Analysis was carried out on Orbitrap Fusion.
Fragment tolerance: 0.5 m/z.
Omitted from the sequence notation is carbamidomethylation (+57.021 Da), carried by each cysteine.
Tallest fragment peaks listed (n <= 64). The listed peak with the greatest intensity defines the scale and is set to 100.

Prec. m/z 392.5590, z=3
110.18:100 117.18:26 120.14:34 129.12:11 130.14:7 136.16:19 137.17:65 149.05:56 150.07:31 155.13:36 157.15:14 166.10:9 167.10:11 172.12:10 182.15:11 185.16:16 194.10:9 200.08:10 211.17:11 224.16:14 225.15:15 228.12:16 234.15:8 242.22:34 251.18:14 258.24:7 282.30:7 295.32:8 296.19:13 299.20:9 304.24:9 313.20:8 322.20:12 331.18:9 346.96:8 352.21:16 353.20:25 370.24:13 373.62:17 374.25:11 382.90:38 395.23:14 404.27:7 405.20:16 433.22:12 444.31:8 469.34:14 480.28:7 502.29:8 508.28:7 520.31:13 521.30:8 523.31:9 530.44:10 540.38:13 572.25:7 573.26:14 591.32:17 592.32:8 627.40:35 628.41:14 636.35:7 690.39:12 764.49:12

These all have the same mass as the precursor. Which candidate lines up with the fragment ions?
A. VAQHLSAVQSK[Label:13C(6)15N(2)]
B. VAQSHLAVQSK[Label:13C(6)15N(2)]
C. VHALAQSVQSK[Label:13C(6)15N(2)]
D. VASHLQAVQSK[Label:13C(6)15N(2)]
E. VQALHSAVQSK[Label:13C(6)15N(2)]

VQALHSAVQSK[Label:13C(6)15N(2)], candidate E. The counts of b and y ions that match are 9 for A, 9 for B, 6 for C, 10 for D and 12 for E.

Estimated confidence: 99%
Fragment assignments:
* 110.18 = immonium H
* 137.17 = y1-H2O+
* 155.13 = y1+
* 211.17 = b2-NH3+
* 224.16 = y2-H2O+
* 225.15 = y2-NH3+
* 228.12 = b2+
* 242.22 = y2+
* 282.30 = b3-NH3+
* 299.20 = b3+
* 352.21 = y3-H2O+
* 353.20 = y3-NH3+
* 370.24 = y3+
* 382.90 = y7++
* 469.34 = y4+
* 540.38 = y5+
* 627.40 = y6+
* 628.41 = y6+ isotope
* 636.35 = b6+
* 764.49 = y7+